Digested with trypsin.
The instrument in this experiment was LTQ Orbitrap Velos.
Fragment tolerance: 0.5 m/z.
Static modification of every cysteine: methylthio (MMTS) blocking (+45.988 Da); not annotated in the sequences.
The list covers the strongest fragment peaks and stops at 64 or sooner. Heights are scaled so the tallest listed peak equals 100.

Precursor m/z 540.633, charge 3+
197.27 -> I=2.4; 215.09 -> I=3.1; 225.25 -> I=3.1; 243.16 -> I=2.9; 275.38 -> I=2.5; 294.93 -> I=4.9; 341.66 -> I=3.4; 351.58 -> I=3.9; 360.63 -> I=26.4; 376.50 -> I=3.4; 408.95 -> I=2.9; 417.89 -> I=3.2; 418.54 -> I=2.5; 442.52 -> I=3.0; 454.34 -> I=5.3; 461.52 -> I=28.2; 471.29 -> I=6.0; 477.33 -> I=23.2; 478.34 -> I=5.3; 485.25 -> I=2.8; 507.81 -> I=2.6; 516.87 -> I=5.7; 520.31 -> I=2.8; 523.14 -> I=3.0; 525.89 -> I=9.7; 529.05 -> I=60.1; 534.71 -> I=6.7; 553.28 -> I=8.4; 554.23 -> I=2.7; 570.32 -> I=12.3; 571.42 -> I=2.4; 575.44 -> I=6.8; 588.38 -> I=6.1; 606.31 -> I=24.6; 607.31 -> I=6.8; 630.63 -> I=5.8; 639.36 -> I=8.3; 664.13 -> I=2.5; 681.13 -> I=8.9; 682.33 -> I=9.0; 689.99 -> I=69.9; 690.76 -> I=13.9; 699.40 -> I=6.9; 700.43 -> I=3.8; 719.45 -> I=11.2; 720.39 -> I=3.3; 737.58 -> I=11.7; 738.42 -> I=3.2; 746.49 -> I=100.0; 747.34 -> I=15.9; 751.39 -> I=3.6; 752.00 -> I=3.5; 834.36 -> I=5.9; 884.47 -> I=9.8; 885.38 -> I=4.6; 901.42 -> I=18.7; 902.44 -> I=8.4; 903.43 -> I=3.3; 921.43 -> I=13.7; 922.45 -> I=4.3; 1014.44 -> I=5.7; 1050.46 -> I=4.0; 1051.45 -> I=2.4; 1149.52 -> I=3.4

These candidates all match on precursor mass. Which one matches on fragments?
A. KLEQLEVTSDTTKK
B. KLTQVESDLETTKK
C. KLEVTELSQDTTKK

Option B: KLTQVESDLETTKK.

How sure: secure, 99%
Annotation:
y7^2: 417.89
y8^2: 461.52
b4: 471.29
y4: 477.33
y4 13C: 478.34
b9^2: 507.81
y9^2: 525.89
b5-NH3: 553.28
b5-NH3 13C: 554.23
b5: 570.32
b5 13C: 571.42
y10^2: 575.44
y5-H2O: 588.38
y5: 606.31
y5 13C: 607.31
y11^2: 639.36
b6-NH3: 682.33
y12^2: 689.99
b6: 699.40
b6 13C: 700.43
y6: 719.45
y6 13C: 720.39
b13^2 or y13-H2O^2: 737.58
y13^2: 746.49
y7: 834.36
b8: 901.42
b8 13C: 902.44
y8: 921.43
y8 13C: 922.45
b9: 1014.44
y9: 1050.46
y9 13C: 1051.45
y10: 1149.52